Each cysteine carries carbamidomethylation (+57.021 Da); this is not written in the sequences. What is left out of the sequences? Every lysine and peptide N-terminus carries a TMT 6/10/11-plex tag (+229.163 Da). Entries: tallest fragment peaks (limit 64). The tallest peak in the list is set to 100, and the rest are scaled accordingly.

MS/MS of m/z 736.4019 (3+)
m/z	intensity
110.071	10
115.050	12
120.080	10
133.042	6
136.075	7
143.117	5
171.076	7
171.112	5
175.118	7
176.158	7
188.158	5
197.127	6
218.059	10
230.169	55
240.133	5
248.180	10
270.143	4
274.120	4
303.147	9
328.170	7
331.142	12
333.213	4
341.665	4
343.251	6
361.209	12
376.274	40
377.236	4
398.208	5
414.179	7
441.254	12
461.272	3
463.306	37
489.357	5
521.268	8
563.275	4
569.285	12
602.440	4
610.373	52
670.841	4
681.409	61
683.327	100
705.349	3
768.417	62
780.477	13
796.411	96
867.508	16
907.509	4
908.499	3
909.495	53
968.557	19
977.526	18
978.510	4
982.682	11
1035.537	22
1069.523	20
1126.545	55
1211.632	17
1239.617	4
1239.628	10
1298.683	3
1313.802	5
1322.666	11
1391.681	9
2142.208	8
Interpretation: SHDNIICGITSVAFSK, probability 99%
Modifications: only the fixed ones
Formula: C91[13C]8H161N23[15N]2O29S
Theoretical neutral mass: 2206.1822 Da
Error: +0.8 ppm
Explained intensity: 76%
Organism: Nematostella vectensis
Specificity: one end was not made by the enzyme
Assigned peaks: [(110.071, "imm. H"), (120.080, "imm. F"), (133.042, "imm. C(cam)"), (143.117, "internal GI-CO"), (171.112, "internal GI"), (218.059, "internal CG"), (230.169, "whole tag"), (274.120, "internal IC"), (331.142, "internal ICG"), (376.274, "y1"), (463.306, "y2"), (569.285, "b3"), (610.373, "y3"), (670.841, "b10^2"), (681.409, "y4"), (683.327, "b4"), (705.349, "b11-H2O^2"), (768.417, "a5"), (780.477, "y5"), (796.411, "b5"), (867.508, "y6"), (909.495, "b6"), (968.557, "y7"), (1069.523, "b7"), (1126.545, "b8"), (1211.632, "a9"), (1239.628, "b9"), (1298.683, "y10"), (1322.666, "b10-H2O")]

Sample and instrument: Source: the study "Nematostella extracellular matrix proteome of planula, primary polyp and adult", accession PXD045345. Origin (species): Nematostella vectensis. Recorded for this sample: material: decellularized mesoglea (extracellular matrix). Proteolytic enzyme: trypsin. The instrument in this experiment was Q Exactive.